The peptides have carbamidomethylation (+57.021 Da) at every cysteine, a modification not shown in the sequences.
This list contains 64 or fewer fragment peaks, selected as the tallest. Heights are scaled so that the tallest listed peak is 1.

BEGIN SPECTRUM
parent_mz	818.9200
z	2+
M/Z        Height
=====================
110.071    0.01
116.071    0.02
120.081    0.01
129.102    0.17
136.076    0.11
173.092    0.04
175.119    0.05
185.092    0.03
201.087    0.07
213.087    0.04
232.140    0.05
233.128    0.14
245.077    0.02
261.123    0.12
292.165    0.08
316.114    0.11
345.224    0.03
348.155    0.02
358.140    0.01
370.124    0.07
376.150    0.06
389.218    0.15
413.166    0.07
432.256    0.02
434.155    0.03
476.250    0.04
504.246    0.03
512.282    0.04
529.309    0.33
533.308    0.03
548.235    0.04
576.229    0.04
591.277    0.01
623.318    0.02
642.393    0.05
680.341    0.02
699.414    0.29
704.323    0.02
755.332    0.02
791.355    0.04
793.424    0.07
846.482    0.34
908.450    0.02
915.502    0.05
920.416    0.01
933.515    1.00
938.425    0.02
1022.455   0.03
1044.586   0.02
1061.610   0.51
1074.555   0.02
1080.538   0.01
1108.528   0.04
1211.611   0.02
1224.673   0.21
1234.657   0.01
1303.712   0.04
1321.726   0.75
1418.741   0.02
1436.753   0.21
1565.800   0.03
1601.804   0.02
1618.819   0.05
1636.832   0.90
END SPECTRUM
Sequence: AEDPYKSFGLPSIGR
Confidence: very strong, 99%
Formula: C74H113N19O23
Theoretical neutral mass: 1635.8257 Da
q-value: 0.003
Species: Homo sapiens
Measured neutral mass: 1635.825 Da
Peptide ends: one end was not made by the enzyme
Order not fixed by the main ion series: none
Interpreted peaks:
  120.081 imm F
  136.076 imm Y
  173.092 a2
  175.119 y1
  185.092 internal PS
  201.087 b2
  213.087 internal DP
  232.140 y2
  233.128 internal PY-CO
  245.077 internal ED
  261.123 internal PY
  292.165 internal YK
  316.114 b3
  345.224 y3
  376.150 internal DPY
  389.218 internal PYK
  413.166 b4
  432.256 y4
  476.250 internal PYKS
  504.246 internal DPYK
  512.282 y5-NH3
  529.309 y5
  548.235 a5
  576.229 b5
  623.318 internal PYKSF
  642.393 y6
  680.341 internal PYKSFG
  699.414 y7
  704.323 b6
  791.355 b7
  846.482 y8
  915.502 y9-H2O
  920.416 b8-H2O
  933.515 y9
  938.425 b8
  1044.586 y10-NH3
  1061.610 y10
  1080.538 a10
  1108.528 b10
  1224.673 y11
  1303.712 y12-H2O
  1321.726 y12
  1418.741 y13-H2O
  1436.753 y13
  1565.800 y14
  1636.832 p

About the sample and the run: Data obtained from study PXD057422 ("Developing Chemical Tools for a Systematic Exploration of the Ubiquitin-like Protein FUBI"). The sample was prepared from Homo sapiens. Sample conditions: strain: HEK293T; material: cell lysate pulldown; extract: neutravidin affinity pulldown. Enzyme: trypsin. Instrument | Orbitrap Exploris 480. Where isotope peaks gave a fragment's charge, it was converted to its singly charged m/z.